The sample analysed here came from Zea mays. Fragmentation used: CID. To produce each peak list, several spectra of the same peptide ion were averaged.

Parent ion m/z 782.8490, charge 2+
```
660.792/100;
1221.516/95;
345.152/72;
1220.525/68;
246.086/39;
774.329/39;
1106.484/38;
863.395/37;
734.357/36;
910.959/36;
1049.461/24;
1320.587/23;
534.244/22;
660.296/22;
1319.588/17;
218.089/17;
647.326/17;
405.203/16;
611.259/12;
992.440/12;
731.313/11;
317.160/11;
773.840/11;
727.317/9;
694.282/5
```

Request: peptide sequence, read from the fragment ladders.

Given a precursor m/z of 782.8490 and a charge of 2+, the neutral mass equals 1563.683 Da.

y ladder from the C-terminus, baseline water + proton = 19.018:
y? 405.203: +386.185 = an open gap
y? 534.244: +129.041 = E
y? 647.326: +113.082 = L/I
y? 734.357: +87.031 = S
y? 863.395: +129.038 = E
y? 992.440: +129.045 = E
y? 1049.461: +57.021 = G
y? 1106.484: +57.023 = G
y? 1220.525: +114.041 = N
y? 1319.588: +99.063 = V
The last y ion falls 245.10 short of MH+, which corresponds to tentatively M + N, order unknown

b ions: N-terminus first, starting mass one proton (1.007):
b2 246.086: +245.079 = tentatively M + N, order unknown
b3 345.152: +99.066 = V

Result: <gap 245.079>VNGGEESLE<gap 386.185>, incomplete where a mass is shown. Read L as L or I.

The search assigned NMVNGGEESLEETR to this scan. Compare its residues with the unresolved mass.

245.079: NM, 245.083 by calculation
386.185: ETR, 386.191 by calculation
Whole peptide: calculated 1563.684 Da, measured 1563.683.

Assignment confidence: 99%
Fragment annotation: y3 at 405.203; y4 at 534.244; y5 at 647.326; y6 at 734.357; y7 at 863.395; y8 at 992.440; y9 at 1049.461; y10 at 1106.484; y11 at 1220.525; y12 at 1319.588; y12²⁺ at 660.296; b2 at 246.086; b3 at 345.152; a2 at 218.089; a3 at 317.160; prec-H2O²⁺ at 773.840; prec-NH3²⁺ at 774.329; y11+i at 1221.516; y12+i at 1320.587